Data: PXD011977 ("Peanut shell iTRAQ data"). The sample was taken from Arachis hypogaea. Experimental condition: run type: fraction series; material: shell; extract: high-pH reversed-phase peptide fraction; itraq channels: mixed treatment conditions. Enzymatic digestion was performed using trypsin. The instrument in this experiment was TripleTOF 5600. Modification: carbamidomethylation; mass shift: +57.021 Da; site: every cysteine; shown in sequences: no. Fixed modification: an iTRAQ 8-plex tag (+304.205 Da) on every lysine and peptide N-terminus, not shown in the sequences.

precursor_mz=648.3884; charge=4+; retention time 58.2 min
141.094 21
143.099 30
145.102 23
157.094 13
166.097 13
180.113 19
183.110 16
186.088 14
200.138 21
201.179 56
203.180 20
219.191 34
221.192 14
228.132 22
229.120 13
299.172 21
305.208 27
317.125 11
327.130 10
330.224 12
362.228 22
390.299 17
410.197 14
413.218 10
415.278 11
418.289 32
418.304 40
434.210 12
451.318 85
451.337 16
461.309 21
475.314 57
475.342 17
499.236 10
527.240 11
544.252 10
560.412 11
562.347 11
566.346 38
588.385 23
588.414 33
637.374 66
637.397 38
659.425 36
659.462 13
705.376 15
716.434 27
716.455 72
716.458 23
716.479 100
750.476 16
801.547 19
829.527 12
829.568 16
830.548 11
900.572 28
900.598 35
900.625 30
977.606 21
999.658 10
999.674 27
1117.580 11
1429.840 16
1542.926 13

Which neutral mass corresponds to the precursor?
The value is 2589.524 Da, the product of (m/z − 1.00728) and 4.

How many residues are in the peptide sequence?
A total of 20 residues.

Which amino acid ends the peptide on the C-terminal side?
The residue is lysine (K).

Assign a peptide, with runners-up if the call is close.
IGLAGLAVMGQNLALNIADK (very strong, 99%)

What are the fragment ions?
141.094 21 ?
143.099 30 ?
145.102 23 ?
157.094 13 ?
166.097 13 ?
180.113 19 ?
183.110 16 ?
186.088 14 ?
200.138 21 ?
201.179 56 ?
203.180 20 ?
219.191 34 ?
221.192 14 ?
228.132 22 ?
229.120 13 ?
299.172 21 int(NLA)
305.208 27 ?
317.125 11 ?
327.130 10 ?
330.224 12 ?
362.228 22 ?
390.299 17 a1
410.197 14 ?
413.218 10 int(GQNL)
415.278 11 ?
418.289 32 ?
418.304 40 b1
434.210 12 ?
451.318 85 y1
451.337 16 ?
461.309 21 ?
475.314 57 b2
475.342 17 ?
499.236 10 ?
527.240 11 ?
544.252 10 ?
560.412 11 a3
562.347 11 ?
566.346 38 y2
588.385 23 ?
588.414 33 ?
637.374 66 y3
637.397 38 ?
659.425 36 ?
659.462 13 ?
705.376 15 ?
716.434 27 ?
716.455 72 ?
716.458 23 b5
716.479 100 ?
750.476 16 y4
801.547 19 ?
829.527 12 ?
829.568 16 ?
830.548 11 ?
900.572 28 b7
900.598 35 ?
900.625 30 ?
977.606 21 y6
999.658 10 b8
999.674 27 ?
1117.580 11 ?
1429.840 16 b12
1542.926 13 b13

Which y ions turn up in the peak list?
y1, y2, y3, y4 and y6.

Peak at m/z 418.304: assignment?
The peak at m/z 418.304 is b1: the first residue (I), charge 1+.